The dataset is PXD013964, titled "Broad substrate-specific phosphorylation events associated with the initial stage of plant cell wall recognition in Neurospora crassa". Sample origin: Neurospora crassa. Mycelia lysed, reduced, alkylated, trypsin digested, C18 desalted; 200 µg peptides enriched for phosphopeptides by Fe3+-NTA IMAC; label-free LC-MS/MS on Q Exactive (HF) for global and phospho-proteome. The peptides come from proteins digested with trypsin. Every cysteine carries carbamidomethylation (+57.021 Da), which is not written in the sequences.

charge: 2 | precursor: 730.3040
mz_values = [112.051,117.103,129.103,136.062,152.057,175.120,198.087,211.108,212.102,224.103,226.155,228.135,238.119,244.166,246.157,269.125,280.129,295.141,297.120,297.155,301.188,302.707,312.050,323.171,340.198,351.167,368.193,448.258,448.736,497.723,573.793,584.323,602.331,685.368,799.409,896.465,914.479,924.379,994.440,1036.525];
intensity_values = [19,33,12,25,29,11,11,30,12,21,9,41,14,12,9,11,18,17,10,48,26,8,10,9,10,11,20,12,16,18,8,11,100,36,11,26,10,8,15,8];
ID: VQS[+79.9663]APNT[+79.9663]PGFGPK
Assignment confidence: almost certain, 99%
Close rivals: -
Molecular formula: C58H92N16O24P2 | Calculated mass: 1458.5946 Da | Share of listed intensity explained: 58% | Bond coverage: 6 of 12 | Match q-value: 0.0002 | Protein's organism: Neurospora crassa
Peak labels:
ion	m/z
y1-H2O	129.103
b2-NH3	211.108
int. PN	212.102
y2-H2O	226.155
b2	228.135
y2	244.166
b3-H3PO4	297.155
y3	301.188
b4-H3PO4	368.193
y4	448.258
y9-H3PO4²⁺	448.736
y9²⁺	497.723
y6	602.331
y7-H3PO4	685.368
y8-H3PO4	799.409
y9-H3PO4	896.465
y9	994.440